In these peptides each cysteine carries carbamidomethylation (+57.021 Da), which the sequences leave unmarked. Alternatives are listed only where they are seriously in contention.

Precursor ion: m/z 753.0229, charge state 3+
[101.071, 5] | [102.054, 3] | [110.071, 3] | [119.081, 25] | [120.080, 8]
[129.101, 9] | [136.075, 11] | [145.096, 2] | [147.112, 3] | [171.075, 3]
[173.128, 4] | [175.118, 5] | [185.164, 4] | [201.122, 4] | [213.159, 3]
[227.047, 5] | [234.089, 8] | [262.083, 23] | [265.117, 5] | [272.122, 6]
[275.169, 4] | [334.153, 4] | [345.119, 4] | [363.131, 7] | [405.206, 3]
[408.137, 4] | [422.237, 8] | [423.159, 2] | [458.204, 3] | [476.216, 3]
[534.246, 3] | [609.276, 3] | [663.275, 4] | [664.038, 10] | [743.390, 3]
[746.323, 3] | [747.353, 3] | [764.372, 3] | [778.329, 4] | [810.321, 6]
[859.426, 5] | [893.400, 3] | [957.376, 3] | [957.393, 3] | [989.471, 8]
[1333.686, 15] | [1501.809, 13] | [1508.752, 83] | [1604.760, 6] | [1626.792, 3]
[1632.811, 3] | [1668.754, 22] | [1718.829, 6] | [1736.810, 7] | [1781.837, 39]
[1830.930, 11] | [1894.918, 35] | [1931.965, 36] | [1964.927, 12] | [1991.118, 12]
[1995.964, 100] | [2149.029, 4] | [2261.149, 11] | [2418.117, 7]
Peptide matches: {"TCTIILRGGAEQFM[Oxidation]EETER": "near certain, 99%"}
Modified residues: oxidation on M14; Chemical formula: C93H153N27O34S2; Error: -2.0 ppm; Share of listed intensity explained: 50%; Cleavages seen: 9 of 18; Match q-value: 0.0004
Annotated peaks:
[101.071, 5] [imm. Q] | [102.054, 3] [imm. E] | [110.071, 3] [unknown] | [119.081, 25] [unknown] | [120.080, 8] [imm. F]
[129.101, 9] [unknown] | [136.075, 11] [unknown] | [145.096, 2] [unknown] | [147.112, 3] [unknown] | [171.075, 3] [unknown]
[173.128, 4] [unknown] | [175.118, 5] [y1] | [185.164, 4] [unknown] | [201.122, 4] [unknown] | [213.159, 3] [unknown]
[227.047, 5] [unknown] | [234.089, 8] [a2] | [262.083, 23] [b2] | [265.117, 5] [unknown] | [272.122, 6] [unknown]
[275.169, 4] [unknown] | [334.153, 4] [unknown] | [345.119, 4] [b3-H2O] | [363.131, 7] [b3] | [405.206, 3] [y3]
[408.137, 4] [unknown] | [422.237, 8] [unknown] | [423.159, 2] [unknown] | [458.204, 3] [b4-H2O] | [476.216, 3] [b4]
[534.246, 3] [y4] | [609.276, 3] [unknown] | [663.275, 4] [unknown] | [664.038, 10] [unknown] | [743.390, 3] [unknown]
[746.323, 3] [y6-CH4SO] | [747.353, 3] [unknown] | [764.372, 3] [unknown] | [778.329, 4] [unknown] | [810.321, 6] [y6]
[859.426, 5] [unknown] | [893.400, 3] [unknown] | [957.376, 3] [unknown] | [957.393, 3] [y7] | [989.471, 8] [unknown]
[1333.686, 15] [unknown] | [1501.809, 13] [unknown] | [1508.752, 83] [unknown] | [1604.760, 6] [y14-CH4SO] | [1626.792, 3] [unknown]
[1632.811, 3] [unknown] | [1668.754, 22] [y14] | [1718.829, 6] [unknown] | [1736.810, 7] [unknown] | [1781.837, 39] [y15]
[1830.930, 11] [y16-CH4SO] | [1894.918, 35] [y16] | [1931.965, 36] [y17-CH4SO] | [1964.927, 12] [unknown] | [1991.118, 12] [unknown]
[1995.964, 100] [y17] | [2149.029, 4] [unknown] | [2261.149, 11] [unknown] | [2418.117, 7] [unknown]

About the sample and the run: The study's record names Homo sapiens and Mus musculus. The study asks how polyglutamine-expanded huntingtin disrupts translation, leading to ribosome pausing, collisions and eIF5A depletion in Huntington's disease models. Proteomics was done on isolated polysomes, including RNase-digested polysomes, and on detergent-resistant aggregate fractions from HD mouse brain and cultured cells. Sample conditions: method: HCD, Orbitrap MS/MS peak list (MaxQuant). The peptides result from digestion with trypsin. Peaks come from MaxQuant's processed lists, in which most multiply charged fragments are given as 1+.